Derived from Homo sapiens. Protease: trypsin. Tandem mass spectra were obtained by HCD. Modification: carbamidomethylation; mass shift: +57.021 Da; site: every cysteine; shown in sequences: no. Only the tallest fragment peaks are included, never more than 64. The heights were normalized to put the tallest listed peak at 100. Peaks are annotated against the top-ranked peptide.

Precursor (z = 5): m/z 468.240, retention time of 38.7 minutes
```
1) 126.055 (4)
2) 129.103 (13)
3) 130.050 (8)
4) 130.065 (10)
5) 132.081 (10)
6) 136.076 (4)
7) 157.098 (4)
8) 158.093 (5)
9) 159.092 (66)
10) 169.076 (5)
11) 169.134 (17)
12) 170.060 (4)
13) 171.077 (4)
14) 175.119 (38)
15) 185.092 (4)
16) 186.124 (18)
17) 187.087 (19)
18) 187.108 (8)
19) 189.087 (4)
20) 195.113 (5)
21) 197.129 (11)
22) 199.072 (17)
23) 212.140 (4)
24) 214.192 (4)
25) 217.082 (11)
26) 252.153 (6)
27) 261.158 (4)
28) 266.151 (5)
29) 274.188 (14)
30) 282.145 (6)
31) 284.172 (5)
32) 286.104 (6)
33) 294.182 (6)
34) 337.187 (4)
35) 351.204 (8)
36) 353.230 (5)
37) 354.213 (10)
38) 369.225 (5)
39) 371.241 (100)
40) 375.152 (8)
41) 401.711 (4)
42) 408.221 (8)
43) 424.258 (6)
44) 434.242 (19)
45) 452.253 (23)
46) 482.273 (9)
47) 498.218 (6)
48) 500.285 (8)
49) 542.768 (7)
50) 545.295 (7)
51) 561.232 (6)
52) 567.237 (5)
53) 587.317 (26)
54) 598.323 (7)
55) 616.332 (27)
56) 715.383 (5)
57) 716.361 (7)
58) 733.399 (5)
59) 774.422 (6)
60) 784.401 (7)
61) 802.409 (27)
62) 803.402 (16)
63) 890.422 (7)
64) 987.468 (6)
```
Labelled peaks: 129.10 is internal VG-CO, 157.10 is internal VG, 158.09 is y1-NH3, 159.09 is imm(W), 169.13 is internal PV-CO, 175.12 is y1, 185.09 is internal PS, 186.12 is y3^2+, 189.09 is internal SE-CO, 195.11 is internal PP, 197.13 is internal PV, 199.07 is internal SE-H2O, 214.19 is a2, 217.08 is internal SE, 274.19 is y2, 282.15 is internal PPS, 294.18 is internal PPV, 351.20 is internal PPVG, 353.23 is y3-H2O, 354.21 is y3-NH3, 371.24 is y3, 375.15 is internal SSEA, 401.71 is b7^2+, 452.25 is internal PPVGT, 482.27 is y4-H2O, 498.22 is internal PPSSE, 500.29 is y4, 542.77 is y10^2+, 545.30 is b5, 587.32 is y5, 598.32 is b6-H2O, 616.33 is b6, 715.38 is b14-H2O^2+, 716.36 is y6, 774.42 is a7, 784.40 is b7-H2O, 802.41 is b7, 890.42 is y8, 987.47 is y9
Candidates:
  KISSEAWPPVGTPPSSESEPVR (0.99)
Share of listed intensity explained: 76%; Bond coverage: 12 of 21; From protein: Hematopoietic lineage cell-specific protein (HCLS1, P14317); Position in protein: 297-318